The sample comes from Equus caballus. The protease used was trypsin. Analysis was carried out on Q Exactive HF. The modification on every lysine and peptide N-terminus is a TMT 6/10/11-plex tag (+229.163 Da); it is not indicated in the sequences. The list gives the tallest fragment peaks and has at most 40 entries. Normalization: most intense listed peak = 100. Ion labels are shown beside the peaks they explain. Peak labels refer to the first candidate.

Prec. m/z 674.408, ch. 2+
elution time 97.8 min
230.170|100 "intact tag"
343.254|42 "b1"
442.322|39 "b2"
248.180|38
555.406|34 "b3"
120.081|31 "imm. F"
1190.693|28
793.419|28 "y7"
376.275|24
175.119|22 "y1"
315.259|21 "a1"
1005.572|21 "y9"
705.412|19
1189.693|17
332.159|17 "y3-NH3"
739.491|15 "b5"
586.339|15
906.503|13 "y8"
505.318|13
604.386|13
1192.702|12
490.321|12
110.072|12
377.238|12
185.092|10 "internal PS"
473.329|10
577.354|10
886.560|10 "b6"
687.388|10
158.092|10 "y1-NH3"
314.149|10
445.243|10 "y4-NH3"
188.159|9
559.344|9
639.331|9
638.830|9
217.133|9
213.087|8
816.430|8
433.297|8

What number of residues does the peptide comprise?
10 amino acid residues.

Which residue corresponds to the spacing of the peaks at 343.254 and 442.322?
Gap of 99.068 observed, consistent with residue mass 99.068 for valine (V).

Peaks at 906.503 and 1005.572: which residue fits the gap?
A residue mass of 99.068, that of valine (V), matches the observed gap of 99.069.

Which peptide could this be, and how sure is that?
{"LVLPSFISSR": "99%"}
Probable co-eluting peptide: VGEATETALTTLVEK (3+), giving y1 (376.28); y2 (505.32); b4 (586.34); y3 (604.39); b5 (687.39); b6 (816.43)